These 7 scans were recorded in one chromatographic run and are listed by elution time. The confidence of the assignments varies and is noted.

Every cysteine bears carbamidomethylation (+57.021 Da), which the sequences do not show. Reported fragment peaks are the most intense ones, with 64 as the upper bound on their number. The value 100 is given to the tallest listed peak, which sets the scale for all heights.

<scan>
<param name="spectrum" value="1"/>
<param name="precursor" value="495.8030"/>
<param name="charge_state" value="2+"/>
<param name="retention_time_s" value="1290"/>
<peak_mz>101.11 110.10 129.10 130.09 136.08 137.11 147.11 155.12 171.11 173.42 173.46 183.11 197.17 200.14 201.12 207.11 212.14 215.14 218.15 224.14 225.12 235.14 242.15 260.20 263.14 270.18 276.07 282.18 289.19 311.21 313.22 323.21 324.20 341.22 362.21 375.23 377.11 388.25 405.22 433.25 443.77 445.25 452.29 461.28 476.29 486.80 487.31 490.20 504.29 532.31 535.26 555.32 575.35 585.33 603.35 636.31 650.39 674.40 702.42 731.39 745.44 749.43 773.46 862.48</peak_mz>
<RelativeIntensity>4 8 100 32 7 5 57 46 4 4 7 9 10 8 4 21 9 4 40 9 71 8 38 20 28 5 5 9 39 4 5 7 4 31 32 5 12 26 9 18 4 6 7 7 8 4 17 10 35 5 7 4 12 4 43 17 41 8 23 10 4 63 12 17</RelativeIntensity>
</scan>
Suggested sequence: (+26.02)-SKVYVVAAK 85%
What each peak is:
y1-H2O 129.10
b2-NH3 225.12
y1 147.11
b5 603.35
y6 650.39
y2 218.15
y3 289.19
b2 242.15
b4 504.29
internal-VYV 362.21
y1-NH3 130.09
b3 341.22
internal-VY 263.14
y4 388.25
b6 702.42
b7 773.46
b2-H2O 224.14
internal-VY-CO 235.14
a4 476.29
y2-H2O 200.14
immonium Y 136.08
b3-H2O 323.21
internal-VYVV 461.28
internal-VVA 270.18
a3 313.22
y7²⁺ 375.23
immonium K 101.11
p-H2O²⁺ 486.80
y2-NH3 201.12
internal-VA 171.11

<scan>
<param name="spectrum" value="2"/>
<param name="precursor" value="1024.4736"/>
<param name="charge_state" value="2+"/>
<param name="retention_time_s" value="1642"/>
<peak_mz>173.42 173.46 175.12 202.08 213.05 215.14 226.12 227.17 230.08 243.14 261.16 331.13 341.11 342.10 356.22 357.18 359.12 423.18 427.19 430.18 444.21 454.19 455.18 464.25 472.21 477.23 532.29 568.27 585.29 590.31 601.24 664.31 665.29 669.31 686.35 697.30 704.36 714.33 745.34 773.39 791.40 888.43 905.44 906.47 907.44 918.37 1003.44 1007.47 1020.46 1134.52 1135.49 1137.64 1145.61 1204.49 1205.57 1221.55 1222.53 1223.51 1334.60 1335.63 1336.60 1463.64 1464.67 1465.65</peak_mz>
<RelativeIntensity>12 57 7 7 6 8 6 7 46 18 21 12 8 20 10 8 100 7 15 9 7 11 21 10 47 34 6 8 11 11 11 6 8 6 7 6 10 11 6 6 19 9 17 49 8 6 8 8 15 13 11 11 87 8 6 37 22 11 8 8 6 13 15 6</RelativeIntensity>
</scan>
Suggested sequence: DNELIEISNN(+0.98)NSNISENK 95%
What each peak is:
b3 359.12
b4 472.21
b2 230.08
y11 1221.55
y4 477.23
y2 261.16
b4-NH3 455.18
b3-NH3 342.10
y7 791.40
internal-EL 243.14
y8 905.44
y9 1020.46
y10 1134.52
y13 1463.64
a3 331.13
y5 590.31
b5 585.29
b6 714.33
b4-H2O 454.19
internal-ELI 356.22
y6 704.36
y9-NH3 1003.44
internal-EL-CO 215.14
y11-NH3 1204.49
y12 1334.60
b5-NH3 568.27
internal-NEL 357.18
b3-H2O 341.11
a4 444.21
y6-H2O 686.35
internal-LI 227.17
a2 202.08
y7-H2O 773.39
b2-NH3 213.05
b6-NH3 697.30

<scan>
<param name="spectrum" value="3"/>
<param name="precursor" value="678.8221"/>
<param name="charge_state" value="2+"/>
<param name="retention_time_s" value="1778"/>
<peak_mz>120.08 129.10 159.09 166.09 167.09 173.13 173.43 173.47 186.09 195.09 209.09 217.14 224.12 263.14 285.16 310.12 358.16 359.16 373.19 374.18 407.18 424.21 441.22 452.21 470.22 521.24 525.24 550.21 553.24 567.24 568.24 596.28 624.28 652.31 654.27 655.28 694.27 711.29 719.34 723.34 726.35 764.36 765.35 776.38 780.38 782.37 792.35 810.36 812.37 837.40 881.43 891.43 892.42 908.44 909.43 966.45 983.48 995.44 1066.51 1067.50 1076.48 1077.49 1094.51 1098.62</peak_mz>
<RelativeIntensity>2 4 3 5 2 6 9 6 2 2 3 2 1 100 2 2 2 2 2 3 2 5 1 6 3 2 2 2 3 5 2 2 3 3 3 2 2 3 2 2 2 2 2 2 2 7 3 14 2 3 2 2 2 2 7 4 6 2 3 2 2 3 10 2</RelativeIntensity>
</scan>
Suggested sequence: WAGHDSGVVGQPF 99%
What each peak is:
y2 263.14
b8 810.36
b11 1094.51
b9 909.43
a8 782.37
b4 452.21
b5 567.24
a4 424.21
y1 166.09
b10 966.45
immonium W 159.09
b7 711.29
b11-NH3 1077.49
a11 1066.51
b8-H2O 792.35
y3-NH3 374.18
b6 654.27
a9 881.43
immonium F 120.08
internal-GHD 310.12
internal-GQ 186.09
internal-VGQ 285.16
y3-H2O 373.19
b12²⁺ 596.28
b11-H2O 1076.48
b9-H2O 891.43

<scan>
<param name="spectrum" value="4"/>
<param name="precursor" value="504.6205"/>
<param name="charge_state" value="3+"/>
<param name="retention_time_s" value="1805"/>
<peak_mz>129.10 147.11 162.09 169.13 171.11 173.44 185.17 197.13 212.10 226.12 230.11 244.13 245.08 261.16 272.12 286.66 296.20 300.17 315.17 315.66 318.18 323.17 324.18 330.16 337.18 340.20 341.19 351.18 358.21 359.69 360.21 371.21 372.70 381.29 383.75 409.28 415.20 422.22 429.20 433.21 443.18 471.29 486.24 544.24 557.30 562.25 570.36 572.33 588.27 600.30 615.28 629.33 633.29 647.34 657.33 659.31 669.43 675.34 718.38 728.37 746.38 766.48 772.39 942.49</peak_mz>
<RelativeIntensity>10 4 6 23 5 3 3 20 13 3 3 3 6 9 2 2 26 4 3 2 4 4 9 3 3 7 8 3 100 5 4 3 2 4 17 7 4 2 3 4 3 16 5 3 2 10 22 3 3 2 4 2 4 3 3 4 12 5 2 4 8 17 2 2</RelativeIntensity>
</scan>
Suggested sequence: (+42.01)-FKDEIAPVVIPNK 80%
What each peak is:
y3 358.21
internal-PVV 296.20
internal-PV-CO 169.13
y5 570.36
internal-PV 197.13
y7 766.48
y7²⁺ 383.75
y4 471.29
internal-PN 212.10
y6 669.43
b4 562.25
y1-H2O 129.10
y2 261.16
y3-NH3 341.19
b6 746.38
internal-PVVI 409.28
y3-H2O 340.20
a1 162.09
internal-DE 245.08
b5 675.34
y1 147.11
b2 318.18
b6-H2O 728.37
b3 433.21
b3-H2O 415.20
b2-H2O 300.17
b4-H2O 544.24
a5 647.34
y2-NH3 244.13
b5-H2O 657.33
internal-DEIA 429.20
b7²⁺ 422.22
a6 718.38
b8 942.49

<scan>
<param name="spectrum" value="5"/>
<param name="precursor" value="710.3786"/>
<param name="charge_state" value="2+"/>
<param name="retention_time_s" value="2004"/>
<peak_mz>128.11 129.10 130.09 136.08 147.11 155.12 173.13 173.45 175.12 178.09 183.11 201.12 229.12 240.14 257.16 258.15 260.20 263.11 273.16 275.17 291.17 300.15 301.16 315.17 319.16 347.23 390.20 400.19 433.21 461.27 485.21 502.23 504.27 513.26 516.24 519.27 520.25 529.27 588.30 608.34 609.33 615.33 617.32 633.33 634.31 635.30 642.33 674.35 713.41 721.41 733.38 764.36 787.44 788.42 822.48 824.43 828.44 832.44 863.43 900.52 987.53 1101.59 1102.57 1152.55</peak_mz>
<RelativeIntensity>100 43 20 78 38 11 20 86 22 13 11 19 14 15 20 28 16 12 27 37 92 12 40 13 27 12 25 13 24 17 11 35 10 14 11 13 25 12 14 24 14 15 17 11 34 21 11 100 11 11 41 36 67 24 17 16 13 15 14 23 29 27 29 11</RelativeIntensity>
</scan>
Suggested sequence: (+42.01)-LYNSLIGNLDQK 90%
What each peak is:
a1 128.11
y6 674.35
a2 291.17
immonium Y 136.08
y7 787.44
y1-H2O 129.10
b2-H2O 301.16
y1 147.11
y2 275.17
b4-H2O 502.23
y9 987.53
y2-NH3 258.15
y10 1101.59
b2 319.16
y3 390.20
b3 433.21
y8 900.52
internal-SL-CO 173.13
y1-NH3 130.09
internal-SL 201.12
y5 617.32
internal-LD 229.12
internal-GNLD 400.19
b5 633.33
internal-SL-H2O 183.11

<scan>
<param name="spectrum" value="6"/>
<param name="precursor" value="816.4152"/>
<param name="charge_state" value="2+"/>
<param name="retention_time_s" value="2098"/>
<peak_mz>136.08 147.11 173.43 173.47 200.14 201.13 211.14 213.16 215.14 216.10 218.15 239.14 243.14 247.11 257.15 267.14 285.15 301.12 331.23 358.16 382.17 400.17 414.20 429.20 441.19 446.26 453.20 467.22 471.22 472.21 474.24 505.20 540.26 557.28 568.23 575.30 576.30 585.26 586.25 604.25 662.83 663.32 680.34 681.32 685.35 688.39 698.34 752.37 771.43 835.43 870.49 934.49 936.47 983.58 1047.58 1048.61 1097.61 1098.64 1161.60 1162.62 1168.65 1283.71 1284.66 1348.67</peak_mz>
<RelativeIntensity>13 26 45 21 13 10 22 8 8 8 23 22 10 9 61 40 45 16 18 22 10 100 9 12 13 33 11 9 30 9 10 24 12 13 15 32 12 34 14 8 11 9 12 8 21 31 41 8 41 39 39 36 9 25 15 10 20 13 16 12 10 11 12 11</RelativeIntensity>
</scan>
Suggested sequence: (+42.01)-LEDANLVM(+15.99)IEDLAK 65%
What each peak is:
b3 400.17
a2 257.15
b2 285.15
y7-CH4SO 771.43
b6 698.34
b2-H2O 267.14
y8-CH4SO 870.49
y7 835.43
y8 934.49
b5 585.26
y4 446.26
y5 575.30
y6 688.39
b4 471.22
y1 147.11
y9-CH4SO 983.58
internal-M(+15.99)IED 505.20
y2 218.15
internal-IED 358.16
y3 331.23
internal-DAN 301.12
y10 1161.60
b5-NH3 568.23
y9 1047.58
y2-H2O 200.14
y5-H2O 557.28
b6-H2O 680.34
b4-H2O 453.20
y2-NH3 201.13
b3-H2O 382.17
internal-VM(+15.99) 247.11
b6-NH3 681.32
internal-LV 213.16

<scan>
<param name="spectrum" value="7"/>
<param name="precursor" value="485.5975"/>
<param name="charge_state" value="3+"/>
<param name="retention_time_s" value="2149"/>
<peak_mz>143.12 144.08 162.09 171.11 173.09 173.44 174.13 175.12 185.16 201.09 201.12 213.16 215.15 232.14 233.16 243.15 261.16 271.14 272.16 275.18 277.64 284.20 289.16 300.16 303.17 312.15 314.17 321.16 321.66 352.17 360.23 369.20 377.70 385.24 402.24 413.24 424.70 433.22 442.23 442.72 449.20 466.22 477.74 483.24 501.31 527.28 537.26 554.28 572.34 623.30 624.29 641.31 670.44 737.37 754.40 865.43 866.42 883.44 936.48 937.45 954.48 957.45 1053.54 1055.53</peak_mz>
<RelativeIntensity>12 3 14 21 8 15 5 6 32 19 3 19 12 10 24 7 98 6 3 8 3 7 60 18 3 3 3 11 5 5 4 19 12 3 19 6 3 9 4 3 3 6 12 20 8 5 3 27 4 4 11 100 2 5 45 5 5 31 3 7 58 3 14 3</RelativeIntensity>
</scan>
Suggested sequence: (+42.01)-VFIVAEISANHGR 90%
What each peak is:
y6 641.31
a2 261.16
b2 289.16
y9 954.48
y7 754.40
internal-IV-CO 185.16
y8 883.44
y5 554.28
internal-VA 171.11
y4 483.24
y3 369.20
internal-IV 213.16
b3 402.24
internal-AE 201.09
internal-VAE 300.16
y10 1053.54
y7²⁺ 377.70
y9²⁺ 477.74
internal-VA-CO 143.12
y6²⁺ 321.16
y6-NH3 624.29
y2 232.14
y8-H2O²⁺ 433.22
b4 501.31
internal-AE-CO 173.09
y9-NH3 937.45
internal-IVA 284.20
y1 175.12
b2-H2O 271.14
y4-NH3 466.22
internal-IVAE 413.24
y8-H2O 865.43
y10²⁺ 527.28
y8-NH3 866.42
y7-NH3 737.37
y3-NH3 352.17
b5 572.34
y8²⁺ 442.23
y6-H2O 623.30
internal-FIV 360.23
internal-AEI 314.17
internal-IS 201.12
y5²⁺ 277.64
y5-NH3 537.26
y6-H2O²⁺ 312.15

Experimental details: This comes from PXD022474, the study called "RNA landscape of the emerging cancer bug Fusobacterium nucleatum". Sampled organism(s): Fusobacterium nucleatum subsp. nucleatum ATCC 23726. The sample: strain: ATCC 23726. Digest: trypsin. Instrument and fragmentation method: Orbitrap Fusion, HCD.